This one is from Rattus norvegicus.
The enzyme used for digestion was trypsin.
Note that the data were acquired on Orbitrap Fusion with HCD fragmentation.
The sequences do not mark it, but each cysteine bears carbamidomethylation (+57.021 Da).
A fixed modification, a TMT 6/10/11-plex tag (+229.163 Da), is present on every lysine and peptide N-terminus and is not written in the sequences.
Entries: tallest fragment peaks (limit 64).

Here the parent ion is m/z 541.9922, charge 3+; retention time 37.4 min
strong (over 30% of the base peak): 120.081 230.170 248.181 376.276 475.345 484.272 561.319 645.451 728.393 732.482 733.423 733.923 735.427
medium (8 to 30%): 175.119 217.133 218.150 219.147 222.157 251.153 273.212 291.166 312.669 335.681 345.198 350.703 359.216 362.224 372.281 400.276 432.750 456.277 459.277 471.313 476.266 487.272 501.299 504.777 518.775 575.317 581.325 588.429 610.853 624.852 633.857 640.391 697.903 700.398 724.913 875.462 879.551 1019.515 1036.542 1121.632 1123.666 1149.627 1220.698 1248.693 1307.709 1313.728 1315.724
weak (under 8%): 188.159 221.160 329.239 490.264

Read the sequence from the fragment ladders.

Neutral mass 1622.955 Da (precursor m/z 541.9922, 3+).

y series, read from the C-terminus, starting from water plus a proton (19.018):
y1 376.276: +357.258 = K(+229.16)
y2 475.345: +99.069 = V
y3 588.429: +113.084 = L/I
y4 645.451: +57.022 = G
y5 732.482: +87.031 = S
y6 879.551: +147.069 = F
y8 1123.666: +244.115 = a gap that fits F + P, or L/I + M (order open)
Remaining mass between the last y ion and MH+: 500.30 = a gap that fits D + R, after taking off the terminal +229.16 (order open)

For the b series, read from the N-terminus and start from a proton (1.007):
b1 345.198: +344.191 = D with the terminal +229.16
b2 501.299: +156.101 = R
b ion 1036.542: +535.243 = a gap, not read here
b ion 1149.627: +113.085 = L/I
b ion 1248.693: +99.066 = V
Difference between MH+ less water and the last b ion: 357.26 = K(+229.16)

Sequence with mass gaps: DR<244.115>FSGLVK. Read L as L or I.

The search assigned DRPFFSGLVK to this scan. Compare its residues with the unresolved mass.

- PF: calculated 244.121, observed 244.115
Peptide mass: 1622.955 Da (calculated).

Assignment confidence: secure
Fragment ions:
m/z 120.08: imm(F)
m/z 230.17: whole tag
m/z 251.15: b2++
m/z 291.17: b3-NH3++
m/z 345.20: b1
m/z 376.28: y1
m/z 475.35: y2
m/z 484.27: b2-NH3
m/z 490.26: b6++
m/z 501.30: b2
m/z 518.78: b7++
m/z 575.32: b8++
m/z 581.33: b3-NH3
m/z 588.43: y3
m/z 624.85: b9++
m/z 640.39: y9++
m/z 645.45: y4
m/z 728.39: b4-NH3
m/z 732.48: y5
m/z 875.46: b5-NH3
m/z 879.55: y6
m/z 1019.52: b7-NH3
m/z 1036.54: b7
m/z 1121.63: a8
m/z 1123.67: y8
m/z 1149.63: b8
m/z 1220.70: a9
m/z 1248.69: b9